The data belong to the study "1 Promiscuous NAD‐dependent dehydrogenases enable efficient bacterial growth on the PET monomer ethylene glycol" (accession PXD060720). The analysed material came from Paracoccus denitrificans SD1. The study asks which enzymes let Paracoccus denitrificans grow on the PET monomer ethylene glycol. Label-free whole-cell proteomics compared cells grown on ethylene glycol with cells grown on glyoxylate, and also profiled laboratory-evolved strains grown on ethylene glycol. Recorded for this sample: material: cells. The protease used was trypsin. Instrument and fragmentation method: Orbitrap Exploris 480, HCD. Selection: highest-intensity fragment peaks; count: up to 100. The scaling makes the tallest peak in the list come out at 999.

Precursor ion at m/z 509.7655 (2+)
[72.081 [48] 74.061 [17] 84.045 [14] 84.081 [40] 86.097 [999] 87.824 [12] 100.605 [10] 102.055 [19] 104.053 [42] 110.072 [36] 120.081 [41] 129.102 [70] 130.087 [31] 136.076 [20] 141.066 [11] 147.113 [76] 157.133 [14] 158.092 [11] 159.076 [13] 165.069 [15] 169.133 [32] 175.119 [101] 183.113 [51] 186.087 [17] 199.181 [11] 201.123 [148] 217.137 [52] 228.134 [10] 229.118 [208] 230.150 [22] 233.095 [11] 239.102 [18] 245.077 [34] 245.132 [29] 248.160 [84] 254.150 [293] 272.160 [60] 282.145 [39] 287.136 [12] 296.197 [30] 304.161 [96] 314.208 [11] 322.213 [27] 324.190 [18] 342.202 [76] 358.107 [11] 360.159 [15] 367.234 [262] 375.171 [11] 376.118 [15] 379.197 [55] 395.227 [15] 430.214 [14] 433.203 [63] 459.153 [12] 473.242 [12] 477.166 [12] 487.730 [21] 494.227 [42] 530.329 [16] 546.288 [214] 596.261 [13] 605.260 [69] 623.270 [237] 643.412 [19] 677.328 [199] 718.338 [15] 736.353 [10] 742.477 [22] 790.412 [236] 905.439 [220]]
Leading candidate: IDLMLEER (0.99)
Mods: none; Cleavages seen: 7 of 7; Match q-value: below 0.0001; Source protein: Transcriptional regulator, LysR family (Pden_3972, A1B944); Residues: 129-136; Measured neutral mass: 1017.516 Da
Fragment ions: 84.045 -> immonium E-H2O; 86.097 -> immonium L/I; 102.055 -> immonium E; 104.053 -> immonium M; 158.092 -> y1-NH3; 175.119 -> y1; 201.123 -> a2; 217.137 -> internal-LM-CO; 229.118 -> b2; 245.132 -> internal-LM; 287.136 -> y2-NH3; 304.161 -> y2; 314.208 -> a3; 324.190 -> b3-H2O; 342.202 -> b3; 360.159 -> internal-DLM; 433.203 -> y3; 473.242 -> b4; 546.288 -> y4; 677.328 -> y5; 790.412 -> y6; 905.439 -> y7